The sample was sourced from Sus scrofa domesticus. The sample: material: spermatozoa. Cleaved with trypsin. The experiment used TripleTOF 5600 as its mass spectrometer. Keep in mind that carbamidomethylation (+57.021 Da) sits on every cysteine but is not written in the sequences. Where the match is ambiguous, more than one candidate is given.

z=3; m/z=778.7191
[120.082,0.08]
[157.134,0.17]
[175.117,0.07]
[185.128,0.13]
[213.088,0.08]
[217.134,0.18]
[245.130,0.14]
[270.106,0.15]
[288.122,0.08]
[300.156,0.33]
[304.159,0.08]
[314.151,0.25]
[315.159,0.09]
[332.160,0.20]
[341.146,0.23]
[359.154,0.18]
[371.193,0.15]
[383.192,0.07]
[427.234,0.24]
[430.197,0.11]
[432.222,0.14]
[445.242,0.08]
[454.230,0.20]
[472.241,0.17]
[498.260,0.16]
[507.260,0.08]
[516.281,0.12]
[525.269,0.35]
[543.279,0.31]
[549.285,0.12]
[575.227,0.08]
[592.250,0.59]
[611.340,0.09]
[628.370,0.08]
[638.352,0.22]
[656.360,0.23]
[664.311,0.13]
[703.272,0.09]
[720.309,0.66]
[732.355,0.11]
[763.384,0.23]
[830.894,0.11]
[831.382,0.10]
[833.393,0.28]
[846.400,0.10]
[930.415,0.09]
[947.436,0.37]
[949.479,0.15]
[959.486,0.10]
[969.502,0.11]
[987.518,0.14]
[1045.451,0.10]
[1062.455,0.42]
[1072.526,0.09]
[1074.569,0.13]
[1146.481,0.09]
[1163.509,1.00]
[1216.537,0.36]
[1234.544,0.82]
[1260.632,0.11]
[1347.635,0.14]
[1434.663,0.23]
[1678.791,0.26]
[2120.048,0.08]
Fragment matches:
- 175.117: y(1) +R
- 304.159: y(2) +E
- 432.222: y(3) +Q
- 592.250: y(4) +C
- 720.309: y(5) +Q
- 833.393: y(6) +L
- 947.436: y(7) +N
- 1062.455: y(8) +D
- 1163.509: y(9) +T
- 1234.544: y(10) +A
- 1347.635: y(11) +I
- 1434.663: y(12) +S
- 1678.791: y(14) +PF
- 185.128: b(2) +AL
- 300.156: b(3) +D
- 371.193: b(4) +A
- 472.241: b(5) +T
- 543.279: b(6) +A
- 656.360: b(7) +L
- 987.518: b(10) +PFS
- 575.227: y(4)-NH3
- 930.415: y(7)-NH3
- 1146.481: y(9)-NH3
- 1216.537: y(10)-H2O
- 830.894: y(14)-H2O^2+
- 831.382: y(14)-NH3^2+
- 454.230: b(5)-H2O
- 525.269: b(6)-H2O
- 638.352: b(7)-H2O
- 969.502: b(10)-H2O
- 157.134: a(2)
- 628.370: a(7)
- 217.134: PF-CO internal
- 245.130: PF internal
- 314.151: PFS-H2O internal
- 332.160: PFS internal
- 359.154: DATA internal
- 445.242: LPFS internal
- 516.281: PFSIA internal
- 120.082: imm F
Peptide call: ALDATALPFSIATDNLQCQER (prob. 99%)
Modifications: only the fixed ones | Chemical formula: C99H160N28O35S | Precursor error: +1.4 ppm | Intensity explained: 77% | Bond coverage: 18 of 20 | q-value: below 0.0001 | Order not shown by the fragments: A1-L2, P8-F9